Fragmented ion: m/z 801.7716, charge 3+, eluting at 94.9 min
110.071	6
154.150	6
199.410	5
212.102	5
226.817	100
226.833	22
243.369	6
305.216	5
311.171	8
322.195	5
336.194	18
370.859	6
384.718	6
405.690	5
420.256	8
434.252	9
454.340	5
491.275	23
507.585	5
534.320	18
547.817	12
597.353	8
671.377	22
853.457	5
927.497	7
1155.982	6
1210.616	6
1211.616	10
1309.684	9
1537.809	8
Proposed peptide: [+304.2071]-GTAHPVNIVVEEIFTVMSR
Est. probability: 0.90
PTMs: a TMTpro tag on the N-terminus
Chemical formula: C101[13C]7H176N26[15N]2O31S
Theoretical neutral mass: 2402.2953 Da
Bonds covered: 8 of 18
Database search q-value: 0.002
Source protein: Phenylalanine--tRNA ligase alpha subunit (pheS, Q6MMJ2)
Organism: Bdellovibrio bacteriovorus
Neutral mass: 2402.293 Da
Peak labels:
ion	m/z
b(7)++	491.275
b(4)	671.377
b(3)	534.320
b(4)++	336.194
b(8)++	547.817
b(6)++	434.252
y(11)	1309.684
b(9)++	597.353
int PVN	311.171
y(10)	1210.616
imm(H)	110.071
b(5)++	384.718
y(7)	853.457
cleaved tag	305.216

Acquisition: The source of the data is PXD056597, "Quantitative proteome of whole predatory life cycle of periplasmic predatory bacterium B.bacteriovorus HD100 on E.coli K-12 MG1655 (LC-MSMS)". The sample derives from Bdellovibrio bacteriovorus HD100. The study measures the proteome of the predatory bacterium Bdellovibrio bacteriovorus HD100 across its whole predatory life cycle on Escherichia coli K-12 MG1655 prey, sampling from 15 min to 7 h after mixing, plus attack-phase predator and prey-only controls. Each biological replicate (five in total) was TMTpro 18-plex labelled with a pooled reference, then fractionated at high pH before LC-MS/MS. Conditions of this sample: strain: HD100 and K-12 MG1655; material: cell pellet; genotype: wild type; medium: Ca/HEPES buffer. The digestion used trypsin. Data were collected on Orbitrap Fusion Lumos.